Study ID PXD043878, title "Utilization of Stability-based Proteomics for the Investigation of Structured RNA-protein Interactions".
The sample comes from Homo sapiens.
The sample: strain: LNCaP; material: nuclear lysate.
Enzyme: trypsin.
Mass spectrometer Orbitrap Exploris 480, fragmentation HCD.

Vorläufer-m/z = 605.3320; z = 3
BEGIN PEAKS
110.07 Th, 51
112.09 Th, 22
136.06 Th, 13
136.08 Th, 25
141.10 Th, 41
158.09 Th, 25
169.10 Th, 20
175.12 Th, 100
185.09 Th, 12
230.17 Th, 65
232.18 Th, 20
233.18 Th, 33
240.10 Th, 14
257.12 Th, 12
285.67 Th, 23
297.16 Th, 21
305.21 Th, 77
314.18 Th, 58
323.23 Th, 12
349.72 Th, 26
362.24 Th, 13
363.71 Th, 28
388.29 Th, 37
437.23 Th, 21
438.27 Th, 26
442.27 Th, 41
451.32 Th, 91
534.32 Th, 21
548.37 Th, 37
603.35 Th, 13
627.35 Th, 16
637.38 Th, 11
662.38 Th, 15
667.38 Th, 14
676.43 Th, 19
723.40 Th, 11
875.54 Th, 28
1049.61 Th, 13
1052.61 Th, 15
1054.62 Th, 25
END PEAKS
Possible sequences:
1) (ac)-AAPAQQTTQPGGGK(tmtpro)R 90%
Modified residues: acetylation on the N-terminus and a TMTpro tag on K14
Chemical formula: C70[13C]7H129N23[15N]2O25
Theoretical neutral mass: 1812.9767 Da
Explained intensity: 27%
Bonds covered: 5 of 14
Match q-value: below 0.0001
Species: Homo sapiens
Order not shown by the fragments: A1-A2, P3-Q5, T7-Q9, P10-K14
Peak labels:
BEGIN PEAKS
110.07 Th, 51 ?
112.09 Th, 22 R-NH3 immonium
136.06 Th, 13 ?
136.08 Th, 25 ?
141.10 Th, 41 ?
158.09 Th, 25 y1-NH3+
169.10 Th, 20 ?
175.12 Th, 100 y1+
185.09 Th, 12 b2+
230.17 Th, 65 ?
232.18 Th, 20 ?
233.18 Th, 33 ?
240.10 Th, 14 ?
257.12 Th, 12 ?
285.67 Th, 23 ?
297.16 Th, 21 ?
305.21 Th, 77 cleaved tag
314.18 Th, 58 ?
323.23 Th, 12 ?
349.72 Th, 26 ?
362.24 Th, 13 ?
363.71 Th, 28 ?
388.29 Th, 37 ?
437.23 Th, 21 ?
438.27 Th, 26 y6++
442.27 Th, 41 ?
451.32 Th, 91 ?
534.32 Th, 21 ?
548.37 Th, 37 ?
603.35 Th, 13 y9++
627.35 Th, 16 ?
637.38 Th, 11 ?
662.38 Th, 15 ?
667.38 Th, 14 y10++
676.43 Th, 19 ?
723.40 Th, 11 ?
875.54 Th, 28 y6+
1049.61 Th, 13 ?
1052.61 Th, 15 ?
1054.62 Th, 25 ?
END PEAKS